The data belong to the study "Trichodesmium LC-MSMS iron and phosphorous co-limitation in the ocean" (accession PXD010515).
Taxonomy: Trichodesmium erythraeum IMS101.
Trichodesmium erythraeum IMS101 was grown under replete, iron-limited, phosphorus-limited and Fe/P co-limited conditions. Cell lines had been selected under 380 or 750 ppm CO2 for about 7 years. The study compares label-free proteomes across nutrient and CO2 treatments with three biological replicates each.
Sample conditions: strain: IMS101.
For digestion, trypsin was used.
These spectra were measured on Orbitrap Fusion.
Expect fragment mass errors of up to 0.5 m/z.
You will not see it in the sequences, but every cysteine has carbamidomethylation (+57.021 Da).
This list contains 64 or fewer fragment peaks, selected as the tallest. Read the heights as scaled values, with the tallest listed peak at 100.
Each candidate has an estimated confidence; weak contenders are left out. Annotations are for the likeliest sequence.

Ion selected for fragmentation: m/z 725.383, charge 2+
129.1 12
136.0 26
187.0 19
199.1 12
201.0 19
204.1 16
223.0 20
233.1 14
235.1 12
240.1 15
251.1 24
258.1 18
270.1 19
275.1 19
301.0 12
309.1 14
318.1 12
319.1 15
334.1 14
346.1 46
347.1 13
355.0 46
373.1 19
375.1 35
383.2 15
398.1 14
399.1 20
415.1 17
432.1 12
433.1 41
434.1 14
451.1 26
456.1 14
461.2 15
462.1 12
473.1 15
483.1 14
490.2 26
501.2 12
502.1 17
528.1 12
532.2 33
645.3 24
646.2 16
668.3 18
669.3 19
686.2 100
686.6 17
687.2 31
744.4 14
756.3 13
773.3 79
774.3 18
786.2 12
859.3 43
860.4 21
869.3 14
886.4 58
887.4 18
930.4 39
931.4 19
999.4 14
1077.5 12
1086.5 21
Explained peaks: 204.1 [y2 +GK], 318.1 [y3 +N], 375.1 [y4 +G], 490.2 [y5 +D], 686.2 [y7 +PV], 773.3 [y8 +S], 886.4 [y9 +L], 999.4 [y10 +I], 1086.5 [y11 +S], 251.1 [b2 +YS], 451.1 [b4 +LS], 129.1 [y1-H2O], 187.0 [y2-NH3], 473.1 [y5-NH3], 668.3 [y7-H2O], 756.3 [y8-NH3], 233.1 [b2-H2O], 346.1 [b3-H2O], 433.1 [b4-H2O], 223.0 [a2], 434.1 [b4-H2O isotope], 774.3 [y8 isotope], 887.4 [y9 isotope]
Proposed sequence: YSLSILSPVDGNGK (secure, 99%)
Mods: none | Explained intensity: 46% | Bond coverage: 10 of 13 | Taxon: Trichodesmium erythraeum | Order taken from the database: Y1-S2, P8-V9, G13-K14